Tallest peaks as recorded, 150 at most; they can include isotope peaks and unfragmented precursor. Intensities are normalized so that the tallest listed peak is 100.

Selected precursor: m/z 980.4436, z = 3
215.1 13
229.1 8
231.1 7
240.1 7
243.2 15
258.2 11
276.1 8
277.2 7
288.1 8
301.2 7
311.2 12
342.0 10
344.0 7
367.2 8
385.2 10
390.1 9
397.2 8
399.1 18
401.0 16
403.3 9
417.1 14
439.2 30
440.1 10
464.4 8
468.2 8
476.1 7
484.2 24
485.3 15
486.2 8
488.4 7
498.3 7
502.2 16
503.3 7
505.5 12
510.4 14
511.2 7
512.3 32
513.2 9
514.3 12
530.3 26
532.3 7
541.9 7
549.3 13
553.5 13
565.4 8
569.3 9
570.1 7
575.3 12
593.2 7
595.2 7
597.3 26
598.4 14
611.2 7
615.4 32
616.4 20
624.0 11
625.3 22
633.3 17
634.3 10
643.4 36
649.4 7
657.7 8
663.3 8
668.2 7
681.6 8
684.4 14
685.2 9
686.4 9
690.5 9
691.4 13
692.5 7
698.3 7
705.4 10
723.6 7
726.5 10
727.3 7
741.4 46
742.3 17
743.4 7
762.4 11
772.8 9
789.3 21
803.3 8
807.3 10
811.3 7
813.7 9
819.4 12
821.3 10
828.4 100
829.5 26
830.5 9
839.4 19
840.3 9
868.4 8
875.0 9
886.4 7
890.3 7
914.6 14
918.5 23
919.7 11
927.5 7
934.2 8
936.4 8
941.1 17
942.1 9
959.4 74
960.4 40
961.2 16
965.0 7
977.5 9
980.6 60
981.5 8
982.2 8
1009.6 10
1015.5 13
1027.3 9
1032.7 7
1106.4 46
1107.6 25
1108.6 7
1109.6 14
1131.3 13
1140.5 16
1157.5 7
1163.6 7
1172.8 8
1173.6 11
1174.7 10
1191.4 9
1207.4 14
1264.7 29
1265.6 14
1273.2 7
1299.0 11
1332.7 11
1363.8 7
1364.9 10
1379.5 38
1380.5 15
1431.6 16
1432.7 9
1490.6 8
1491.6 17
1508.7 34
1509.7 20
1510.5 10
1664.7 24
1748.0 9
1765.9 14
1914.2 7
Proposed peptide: LEGDDIPVSTFTGVEDGTFMSGSSAYEK (confident)
Modifications: none
Monoisotopic mass: 2938.3066 Da
Mass error: +0.8 ppm
Matched intensity: 46%
Bond coverage: 20 of 27
Residues the ladder does not order: L1-E2, G3-D5, P7-V8, S9-T10, G13-V14, E27-K28
Fragment matches: 215.1 = a2 | 243.2 = b2 | 258.2 = y2-H2O | 276.1 = y2 | 397.2 = b4-H2O | 439.2 = y3 | 440.1 = y3 isotope | 510.4 = y4 | 512.3 = b5-H2O | 513.2 = b5-H2O isotope | 530.3 = b5 | 597.3 = y5 | 598.4 = y5 isotope | 615.4 = a6 | 625.3 = b6-H2O | 643.4 = b6 | 684.4 = y6 | 690.5 = y13^2 | 741.4 = y7 | 742.3 = y7 isotope | 821.3 = b8-H2O | 828.4 = y8 | 829.5 = y8 isotope | 839.4 = b8 | 840.3 = b8 isotope | 959.4 = y9 | 960.4 = y9 isotope | 1009.6 = b10-H2O | 1027.3 = b10 | 1106.4 = y10 | 1207.4 = y11 | 1264.7 = y12 | 1265.6 = y12 isotope | 1332.7 = b13 or b26^2 | 1379.5 = y13 | 1380.5 = y13 isotope | 1431.6 = b14 | 1432.7 = b14 isotope | 1490.6 = y14-H2O | 1508.7 = y14 | 1509.7 = y14 isotope | 1664.7 = y16 | 1765.9 = y17

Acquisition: Sample conditions: organism: enrichment culture (Acetobacterium wieringae and Comamonas sp.); material: cells; medium: H2/bicarbonate minimal medium; treatment: no isoprene; time: 10 days. Protease for the digest: trypsin. Acquisition details: instrument Orbitrap Fusion Lumos, fragmentation HCD. Low-resolution MS/MS; allow 0.5 m/z on fragment masses.